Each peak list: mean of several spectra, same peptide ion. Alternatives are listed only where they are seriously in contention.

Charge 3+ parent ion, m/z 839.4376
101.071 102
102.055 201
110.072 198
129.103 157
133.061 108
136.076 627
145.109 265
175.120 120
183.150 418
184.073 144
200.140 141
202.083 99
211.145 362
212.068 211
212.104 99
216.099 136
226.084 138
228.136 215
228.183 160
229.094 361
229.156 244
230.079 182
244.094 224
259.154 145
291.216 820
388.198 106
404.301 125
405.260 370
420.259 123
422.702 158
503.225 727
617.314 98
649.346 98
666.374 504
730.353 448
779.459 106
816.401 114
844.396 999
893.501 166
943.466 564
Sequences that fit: {"(itraq4)-NEDINNVPIINNENIFNNK(itraq4)": 0.99}
Mods: an iTRAQ 4-plex tag on the N-terminus and an iTRAQ 4-plex tag on K19
Chemical formula: C103[13C]6H174N30[15N]2O36
Monoisotopic mass: 2515.2911 Da
Intensity explained: 72%
Backbone bonds with an ion: 11 of 18
Order taken from the database: I4-N5, P8-E13, F16-N17
Matched peaks:
ion	m/z
Imm-E	102.055
tag ion	145.109
int PI-CO	183.150
int IN-CO	200.140
int PI	211.145
int NE-CO	216.099
int NE-H2O	226.084
int IN	228.136
int NN	229.094
int NE	244.094
b1	259.154
y1	291.216
b2	388.198
y2	405.260
b3	503.225
y4-NH3	649.346
y4	666.374
b5	730.353
y5	779.459
a6	816.401
b6	844.396
y6	893.501
b7	943.466

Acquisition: Sample origin: Plasmodium falciparum. Fragment ions were generated by HCD.